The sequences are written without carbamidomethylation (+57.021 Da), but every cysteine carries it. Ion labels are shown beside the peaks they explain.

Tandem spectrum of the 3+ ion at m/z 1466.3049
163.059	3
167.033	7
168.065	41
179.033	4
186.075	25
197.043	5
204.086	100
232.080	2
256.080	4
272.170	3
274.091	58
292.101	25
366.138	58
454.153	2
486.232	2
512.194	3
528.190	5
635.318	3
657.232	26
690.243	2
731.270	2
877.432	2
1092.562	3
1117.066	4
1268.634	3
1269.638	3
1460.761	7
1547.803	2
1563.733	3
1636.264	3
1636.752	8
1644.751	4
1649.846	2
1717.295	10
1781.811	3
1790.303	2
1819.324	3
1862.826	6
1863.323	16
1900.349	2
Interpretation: none found

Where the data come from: Tissue samples come in paired C and N pieces from nine donors (G2–G10), possibly cancer and adjacent normal tissue. Plasma and RB samples were processed in triplicate with additional pretreatment variants (SMSC, RPR). The proteins had been digested by trypsin. Fragmented using HCD.